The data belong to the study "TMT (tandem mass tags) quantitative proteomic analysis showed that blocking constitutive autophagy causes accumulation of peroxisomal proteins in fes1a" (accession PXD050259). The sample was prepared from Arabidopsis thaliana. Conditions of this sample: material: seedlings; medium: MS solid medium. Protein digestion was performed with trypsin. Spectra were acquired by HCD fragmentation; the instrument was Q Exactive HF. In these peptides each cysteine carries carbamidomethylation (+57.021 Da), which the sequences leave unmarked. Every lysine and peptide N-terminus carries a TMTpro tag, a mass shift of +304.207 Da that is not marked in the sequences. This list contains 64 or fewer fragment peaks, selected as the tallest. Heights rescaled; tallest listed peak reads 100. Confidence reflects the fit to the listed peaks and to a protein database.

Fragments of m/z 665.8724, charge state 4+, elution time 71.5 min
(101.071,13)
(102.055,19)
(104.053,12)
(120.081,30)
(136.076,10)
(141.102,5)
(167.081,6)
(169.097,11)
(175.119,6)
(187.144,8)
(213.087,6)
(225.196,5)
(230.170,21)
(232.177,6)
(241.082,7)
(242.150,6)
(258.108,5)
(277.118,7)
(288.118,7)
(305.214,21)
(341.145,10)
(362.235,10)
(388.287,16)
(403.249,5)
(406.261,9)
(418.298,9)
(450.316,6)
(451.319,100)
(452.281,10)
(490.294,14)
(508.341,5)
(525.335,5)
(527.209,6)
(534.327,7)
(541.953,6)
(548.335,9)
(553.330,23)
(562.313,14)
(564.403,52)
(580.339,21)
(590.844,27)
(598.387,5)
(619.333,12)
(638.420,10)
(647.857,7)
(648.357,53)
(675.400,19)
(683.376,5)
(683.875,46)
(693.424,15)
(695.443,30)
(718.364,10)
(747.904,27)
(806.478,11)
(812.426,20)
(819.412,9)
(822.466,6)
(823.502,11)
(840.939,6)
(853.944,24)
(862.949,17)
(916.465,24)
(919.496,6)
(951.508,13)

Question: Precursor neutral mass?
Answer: 2659.460 Da, the result of (m/z minus 1.00728) times 4.

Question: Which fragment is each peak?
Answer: 451.319: y1, 648.357: b6(2+), 564.403: y2, 683.875: b7(2+), 695.443: y3, 590.844: b5(2+), 747.904: b8(2+), 853.944: b10-H2O(2+), 305.214: cleaved tag, 812.426: b9(2+), 102.055: imm E, 862.949: b10(2+), 490.294: b2, 101.071: imm Q, 619.333: b3, 104.053: imm M, 823.502: y4, 806.478: y4-NH3, 362.235: b1, 548.335: int KD, 242.150: int LQ, 919.496: b11(2+), 258.108: int QE

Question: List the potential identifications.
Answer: GQEEKDAQETLQMLK (confidence 0.99)

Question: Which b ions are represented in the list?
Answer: b1, b2, b3, b5, b6, b7, b8, b9, b10 and b11.

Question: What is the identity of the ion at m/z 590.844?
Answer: Identity of m/z 590.844: b5(2+) - the first 5 residues (GQEEK), charge 2+.

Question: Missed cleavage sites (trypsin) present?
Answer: The peptide has 1, after K5.

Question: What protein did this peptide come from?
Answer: NADPH-dependent aldehyde reductase 1, chloroplastic (ChlADR1, Q9FZ42), residues 71 to 85; number of other genes with the same peptide: 2.